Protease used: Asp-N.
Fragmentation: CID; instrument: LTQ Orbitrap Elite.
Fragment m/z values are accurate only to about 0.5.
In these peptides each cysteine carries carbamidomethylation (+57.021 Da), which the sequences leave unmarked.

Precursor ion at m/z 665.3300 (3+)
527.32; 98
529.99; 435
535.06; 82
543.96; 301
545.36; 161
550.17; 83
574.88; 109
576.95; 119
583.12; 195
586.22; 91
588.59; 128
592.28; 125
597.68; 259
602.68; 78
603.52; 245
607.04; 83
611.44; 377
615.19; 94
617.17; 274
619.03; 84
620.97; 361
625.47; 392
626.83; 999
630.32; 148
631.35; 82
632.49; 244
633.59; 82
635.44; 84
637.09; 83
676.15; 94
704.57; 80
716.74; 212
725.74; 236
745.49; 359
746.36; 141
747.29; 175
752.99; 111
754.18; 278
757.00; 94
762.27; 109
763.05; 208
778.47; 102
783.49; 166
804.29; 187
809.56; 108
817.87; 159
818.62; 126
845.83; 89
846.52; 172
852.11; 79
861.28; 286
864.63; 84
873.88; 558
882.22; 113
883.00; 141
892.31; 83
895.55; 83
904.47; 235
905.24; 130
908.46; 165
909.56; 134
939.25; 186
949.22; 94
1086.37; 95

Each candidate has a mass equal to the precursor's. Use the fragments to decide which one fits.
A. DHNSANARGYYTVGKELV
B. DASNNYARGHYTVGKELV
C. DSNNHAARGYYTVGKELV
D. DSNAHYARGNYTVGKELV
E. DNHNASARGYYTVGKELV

B, that is, DASNNYARGHYTVGKELV. Count the b and y ions that match: 12 for A, 19 for B, 12 for C, 13 for D and 14 for E.

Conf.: firm, 99%
What each peak is: y5 at 545.36, y7 +TV at 745.49, y8 +Y at 908.46, y15^2 at 861.28, y16^2 +S at 904.47, b8 at 892.31, b10 +GH at 1086.37, b10^2 at 543.96, b11^2 +Y at 625.47, b14^2 +TVG at 754.18, b15^2 +K at 817.87, b17^2 +EL at 939.25, y15-H2O^2 at 852.11, y7 iso1 at 746.36